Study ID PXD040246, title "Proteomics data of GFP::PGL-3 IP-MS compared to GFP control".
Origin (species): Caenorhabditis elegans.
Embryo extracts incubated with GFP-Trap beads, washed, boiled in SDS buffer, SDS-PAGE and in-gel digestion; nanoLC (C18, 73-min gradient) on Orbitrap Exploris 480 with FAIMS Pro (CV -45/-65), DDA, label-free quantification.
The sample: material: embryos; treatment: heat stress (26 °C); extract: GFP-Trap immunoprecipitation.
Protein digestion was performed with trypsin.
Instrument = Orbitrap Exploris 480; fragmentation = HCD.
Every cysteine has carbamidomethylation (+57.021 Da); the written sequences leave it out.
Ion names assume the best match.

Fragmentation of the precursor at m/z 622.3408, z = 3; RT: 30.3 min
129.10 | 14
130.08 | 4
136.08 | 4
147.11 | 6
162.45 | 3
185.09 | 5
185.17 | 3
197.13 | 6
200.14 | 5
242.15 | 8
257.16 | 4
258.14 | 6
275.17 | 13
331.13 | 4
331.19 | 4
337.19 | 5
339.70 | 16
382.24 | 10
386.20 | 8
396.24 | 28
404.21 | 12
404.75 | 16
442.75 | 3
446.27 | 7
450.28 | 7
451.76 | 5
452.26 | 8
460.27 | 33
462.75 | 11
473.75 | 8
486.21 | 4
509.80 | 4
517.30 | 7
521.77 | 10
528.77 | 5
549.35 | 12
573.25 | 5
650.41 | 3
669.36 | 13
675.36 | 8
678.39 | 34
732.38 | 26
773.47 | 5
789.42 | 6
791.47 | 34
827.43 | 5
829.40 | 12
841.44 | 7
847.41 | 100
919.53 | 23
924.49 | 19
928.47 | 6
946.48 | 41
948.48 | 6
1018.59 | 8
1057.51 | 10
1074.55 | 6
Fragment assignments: 129.10 y1-H2O | 130.08 y1-NH3 | 147.11 y1 | 200.14 b2 | 242.15 internal IQ | 257.16 y2-H2O | 258.14 y2-NH3 | 275.17 y2 | 331.19 b6-NH3^2+ | 337.19 b3 | 339.70 b6^2+ | 386.20 y3-H2O | 396.24 b7^2+ | 404.21 y3 | 450.28 b4 | 451.76 b8-NH3^2+ | 460.27 b8^2+ | 473.75 y9^2+ | 509.80 b9^2+ | 517.30 y4 | 528.77 y10-H2O^2+ | 549.35 b5 | 675.36 y6 | 678.39 b6 | 732.38 y7 | 773.47 b7-H2O | 791.47 b7 | 829.40 y8-H2O | 847.41 y8 | 919.53 b8 | 928.47 y9-H2O | 946.48 y9 | 1018.59 b9 | 1057.51 y10-NH3 | 1074.55 y10
Candidate peptides:
1. KAHLVEIQVN(deam)GGTIEQK, 0.99
Modified residues: deamidation on N10
Elemental formula: C81H137N23O27
Monoisotopic mass: 1864.0054 Da
Mass error: -2.6 ppm
Intensity explained: 77%
Bond coverage: 14 of 16
Source protein: Large ribosomal subunit protein uL3 (rpl-3, P50880)
Species: Caenorhabditis elegans
Precursor neutral mass: 1864.001 Da